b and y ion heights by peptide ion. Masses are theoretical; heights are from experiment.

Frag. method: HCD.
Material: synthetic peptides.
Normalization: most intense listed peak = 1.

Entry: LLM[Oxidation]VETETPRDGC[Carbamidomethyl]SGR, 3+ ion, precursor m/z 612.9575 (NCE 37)
<peaks>
1. mz:175.119 ab:0.12 = y1
2. mz:227.175 ab:0.18 = b2
3. mz:374.211 ab:0.10 = b3
4. mz:452.706 ab:0.17 = y8++
5. mz:479.203 ab:0.02 = y4
6. mz:503.230 ab:0.29 = y9++
7. mz:536.225 ab:0.35 = y5
8. mz:567.751 ab:0.04 = y10++
9. mz:618.275 ab:0.54 = y11++
10. mz:651.252 ab:0.04 = y6
11. mz:682.797 ab:0.67 = y12++
12. mz:732.331 ab:1.00 = y13++
13. mz:805.849 ab:0.22 = y14++
14. mz:862.391 ab:0.03 = y15++
</peaks>

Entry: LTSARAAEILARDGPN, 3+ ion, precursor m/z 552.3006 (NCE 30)
<peaks>
1. mz:133.061 ab:0.04 = y1
2. mz:215.139 ab:0.13 = b2
3. mz:230.114 ab:0.07 = y2
4. mz:287.135 ab:0.01 = y3
5. mz:336.195 ab:0.01 = b7++
6. mz:371.696 ab:0.07 = y7++
7. mz:400.717 ab:0.05 = b8++
8. mz:402.162 ab:0.01 = y4
9. mz:428.238 ab:0.01 = y8++
10. mz:457.259 ab:0.04 = b9++
11. mz:529.309 ab:0.02 = b5
12. mz:558.263 ab:0.09 = y5
13. mz:627.370 ab:0.04 = b12++
14. mz:629.300 ab:0.47 = y6
15. mz:671.383 ab:0.04 = b7
16. mz:677.365 ab:0.06 = y13++
17. mz:684.883 ab:0.02 = b13++
18. mz:713.394 ab:0.20 = b14++
19. mz:720.881 ab:1.00 = y14++
20. mz:742.384 ab:0.32 = y7
21. mz:771.405 ab:0.59 = y15++
22. mz:800.426 ab:0.40 = b8
23. mz:855.468 ab:0.07 = y8
24. mz:913.510 ab:0.21 = b9
25. mz:984.511 ab:0.02 = y9
26. mz:1026.594 ab:0.01 = b10
</peaks>

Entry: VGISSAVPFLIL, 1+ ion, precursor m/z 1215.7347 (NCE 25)
<peaks>
1. mz:515.282 ab:0.23 = b6
2. mz:602.391 ab:1.00 = y5
3. mz:614.351 ab:0.39 = b7
4. mz:701.460 ab:0.05 = y6
5. mz:858.472 ab:0.07 = b9
6. mz:971.556 ab:0.21 = b10
7. mz:1084.640 ab:0.19 = b11
</peaks>

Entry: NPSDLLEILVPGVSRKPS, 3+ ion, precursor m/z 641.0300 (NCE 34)
<peaks>
1. mz:203.103 ab:0.04 = y2
2. mz:212.103 ab:0.04 = b2
3. mz:287.669 ab:0.01 = y5++
4. mz:299.135 ab:0.01 = b3
5. mz:331.198 ab:0.01 = y3
6. mz:337.203 ab:0.01 = y6++
7. mz:365.714 ab:0.02 = y7++
8. mz:414.162 ab:0.04 = b4
9. mz:414.240 ab:0.87 = y8++
10. mz:463.775 ab:0.07 = y9++
11. mz:487.299 ab:0.01 = y4
12. mz:520.317 ab:0.02 = y10++
13. mz:527.246 ab:0.04 = b5
14. mz:574.331 ab:0.05 = y5
15. mz:576.859 ab:0.03 = y11++
16. mz:640.330 ab:0.05 = b6
17. mz:641.380 ab:0.04 = y12++
18. mz:673.399 ab:0.03 = y6
19. mz:697.922 ab:0.02 = y13++
20. mz:730.421 ab:0.11 = y7
21. mz:754.464 ab:0.01 = y14++
22. mz:769.373 ab:0.21 = b7
23. mz:811.977 ab:0.01 = y15++
24. mz:827.473 ab:1.00 = y8
25. mz:855.493 ab:0.02 = y16++
26. mz:882.457 ab:0.19 = b8
27. mz:904.020 ab:0.01 = y17++
28. mz:926.542 ab:0.07 = y9
29. mz:995.541 ab:0.04 = b9
30. mz:1039.626 ab:0.03 = y10
31. mz:1094.609 ab:0.01 = b10
32. mz:1152.710 ab:0.01 = y11
</peaks>

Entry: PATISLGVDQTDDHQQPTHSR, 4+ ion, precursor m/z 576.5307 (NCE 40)
<peaks>
1. mz:169.097 ab:0.52 = b2
2. mz:175.119 ab:0.58 = y1
3. mz:262.151 ab:0.31 = y2
4. mz:270.145 ab:0.41 = b3
5. mz:383.229 ab:0.05 = b4
6. mz:399.210 ab:0.23 = y3
7. mz:427.217 ab:0.02 = y7++
8. mz:470.261 ab:0.15 = b5
9. mz:495.747 ab:0.13 = y8++
10. mz:500.258 ab:0.14 = y4
11. mz:553.260 ab:0.12 = y9++
12. mz:597.310 ab:1.00 = y5
13. mz:610.774 ab:0.04 = y10++
14. mz:640.366 ab:0.07 = b7
15. mz:661.298 ab:0.08 = y11++
16. mz:725.369 ab:0.34 = y6
17. mz:853.427 ab:0.27 = y7
18. mz:990.486 ab:0.11 = y8
19. mz:1105.513 ab:0.03 = y9
</peaks>